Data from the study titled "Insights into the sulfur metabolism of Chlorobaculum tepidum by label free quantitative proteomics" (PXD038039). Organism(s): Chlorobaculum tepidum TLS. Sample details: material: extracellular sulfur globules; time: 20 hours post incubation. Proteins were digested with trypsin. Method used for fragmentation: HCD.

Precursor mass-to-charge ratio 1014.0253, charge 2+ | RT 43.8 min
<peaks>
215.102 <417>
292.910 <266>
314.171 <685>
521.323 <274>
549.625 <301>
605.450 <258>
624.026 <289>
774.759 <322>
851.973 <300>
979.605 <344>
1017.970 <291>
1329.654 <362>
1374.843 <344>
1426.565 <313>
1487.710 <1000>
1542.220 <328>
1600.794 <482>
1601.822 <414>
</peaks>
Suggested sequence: DVVIIGTGP(ox)AGYTSAIYTGR
P(correct): 30%
Competing matches: something else (prob. 70%)
Peak identities: 1329.654 y13, 1487.710 y15, 1600.794 y16, 215.102 b2, 314.171 b3